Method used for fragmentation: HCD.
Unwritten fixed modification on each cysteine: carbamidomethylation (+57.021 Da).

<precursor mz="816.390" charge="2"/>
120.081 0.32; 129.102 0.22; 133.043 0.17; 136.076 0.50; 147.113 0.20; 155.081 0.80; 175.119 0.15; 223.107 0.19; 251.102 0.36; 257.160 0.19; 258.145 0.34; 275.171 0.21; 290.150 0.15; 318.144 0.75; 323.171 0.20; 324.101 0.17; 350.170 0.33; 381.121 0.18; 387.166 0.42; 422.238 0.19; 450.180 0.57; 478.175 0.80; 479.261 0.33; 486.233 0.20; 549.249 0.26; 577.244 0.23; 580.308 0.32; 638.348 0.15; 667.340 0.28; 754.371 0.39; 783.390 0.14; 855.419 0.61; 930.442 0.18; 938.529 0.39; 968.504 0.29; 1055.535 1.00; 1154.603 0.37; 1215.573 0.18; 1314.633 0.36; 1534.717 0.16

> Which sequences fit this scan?
#1 PGYCVSLTSSTGFQK, 0.99

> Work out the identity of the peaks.
120.081  immonium F
129.102  y1-H2O
133.043  immonium C(cam)
136.076  immonium Y
147.113  y1
155.081  b2
257.160  y2-H2O
258.145  y2-NH3
275.171  y2
290.150  a3
318.144  b3
324.101  int. YC
381.121  int. GYC
422.238  y3
450.180  a4
478.175  b4
479.261  y4
549.249  a5
577.244  b5
580.308  y5
667.340  y6
754.371  y7
855.419  y8
968.504  y9
1055.535  y10
1154.603  y11
1314.633  y12
1534.717  y14

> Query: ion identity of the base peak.
Peak at m/z 1055.535, assigned y10: the last 10 residues (SLTSSTGFQK), charge 1+.

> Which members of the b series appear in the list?
b2, b3, b4 and b5.

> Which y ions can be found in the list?
y1, y2, y3, y4, y5, y6, y7, y8, y9, y10, y11, y12 and y14.